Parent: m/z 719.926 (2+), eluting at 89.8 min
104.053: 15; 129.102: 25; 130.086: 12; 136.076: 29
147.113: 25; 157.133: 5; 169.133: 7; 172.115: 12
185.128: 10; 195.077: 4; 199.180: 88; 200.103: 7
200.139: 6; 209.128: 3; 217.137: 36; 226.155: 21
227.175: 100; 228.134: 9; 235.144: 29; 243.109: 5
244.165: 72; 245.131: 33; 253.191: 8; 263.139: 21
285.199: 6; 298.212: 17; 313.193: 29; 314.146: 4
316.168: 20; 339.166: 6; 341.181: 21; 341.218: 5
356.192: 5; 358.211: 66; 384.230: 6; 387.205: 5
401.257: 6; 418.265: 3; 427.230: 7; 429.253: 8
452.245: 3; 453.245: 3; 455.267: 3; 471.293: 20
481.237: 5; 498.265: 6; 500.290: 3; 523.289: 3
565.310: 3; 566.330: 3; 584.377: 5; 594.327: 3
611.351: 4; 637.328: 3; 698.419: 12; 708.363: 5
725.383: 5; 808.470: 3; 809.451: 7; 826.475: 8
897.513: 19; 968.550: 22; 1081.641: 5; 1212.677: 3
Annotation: 147.113 = y1 +K, 244.165 = y2 +P, 584.377 = y5 +ILN, 698.419 = y6 +N, 826.475 = y7 +Q, 897.513 = y8 +A, 1212.677 = y11 +MLA, 227.175 = b2 +IL, 968.550 = b9, 1081.641 = b10 +L, 129.102 = y1-H2O, 130.086 = y1-NH3, 226.155 = y2-H2O, 341.181 = y3-NH3, 809.451 = y7-NH3, 199.180 = a2, 157.133 = int LA-CO, 185.128 = int LA, 200.103 = int AQ, 200.139 = int NI-CO, 217.137 = int LM-CO, 228.134 = int NI, 243.109 = int QN, 245.131 = int LM, 314.146 = int AQN, 316.168 = int MLA, 341.218 = int NIL, 356.192 = int QNI, 387.205 = int MLAA, 427.230 = int AQNI, 429.253 = int LMLA, 104.053 = imm. M
Sequence: ILMLAAQNILNPK (confidence 50%); LLMLAAQNILNPK (confidence 50%)
Leucine and isoleucine cannot be told apart here.

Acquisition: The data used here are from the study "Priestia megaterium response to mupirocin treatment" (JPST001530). Derived from Priestia megaterium NBRC 15308 = ATCC 14581. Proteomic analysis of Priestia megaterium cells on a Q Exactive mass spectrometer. Sample details: strain: NBRC 15308 (ATCC 14581). The enzyme used for digestion was trypsin. Acquired on Q Exactive.